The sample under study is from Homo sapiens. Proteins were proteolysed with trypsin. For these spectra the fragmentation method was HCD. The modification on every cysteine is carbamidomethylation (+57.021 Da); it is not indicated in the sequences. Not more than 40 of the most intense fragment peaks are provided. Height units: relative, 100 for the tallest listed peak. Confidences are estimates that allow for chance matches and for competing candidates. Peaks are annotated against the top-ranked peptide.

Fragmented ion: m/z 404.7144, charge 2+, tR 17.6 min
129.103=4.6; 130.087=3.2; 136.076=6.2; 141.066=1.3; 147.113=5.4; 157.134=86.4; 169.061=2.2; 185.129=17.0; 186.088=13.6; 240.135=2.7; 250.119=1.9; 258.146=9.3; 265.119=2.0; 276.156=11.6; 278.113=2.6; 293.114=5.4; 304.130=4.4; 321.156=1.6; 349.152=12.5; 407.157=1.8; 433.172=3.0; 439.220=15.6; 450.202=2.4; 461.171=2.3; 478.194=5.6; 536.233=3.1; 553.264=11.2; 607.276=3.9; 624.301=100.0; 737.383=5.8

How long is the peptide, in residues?
7 amino acid residues.

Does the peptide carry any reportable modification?
No, none.

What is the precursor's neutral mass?
807.414 Da, from (m/z − 1.00728) × 2.

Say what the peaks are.
| m/z | ion |
|---|---|
| 147.113 | y1 |
| 276.156 | y2 |
| 439.220 | y3 |
| 553.264 | y4 |
| 624.301 | y5 |
| 737.383 | y6 |
| 185.129 | b2 |
| 129.103 | y1-18 |
| 130.087 | y1-17 |
| 258.146 | y2-18 |
| 536.233 | y4-17 |
| 607.276 | y5-17 |
| 157.134 | a2 |
| 186.088 | int. AN |
| 250.119 | int. NY-28 |
| 265.119 | int. YE-28 |
| 278.113 | int. NY |
| 293.114 | int. YE |
| 349.152 | int. ANY |
| 407.157 | int. NYE |
| 478.194 | int. ANYE |
| 136.076 | Imm-Y |

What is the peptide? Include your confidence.
AIANYEK
Conf.: 99%
Competing matches: none

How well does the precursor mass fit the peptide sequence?
The calculated value is m/z 404.7136, and the resulting error is +2.0 ppm.

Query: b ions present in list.
b2.

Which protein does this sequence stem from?
Putative neutrophil cytosol factor 1B (NCF1B, A6NI72), residues 164 to 170 (not unique: other genes encoding it, 2).

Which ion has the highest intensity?
m/z 624.301 is y5: the last 5 residues (ANYEK), charge 1+.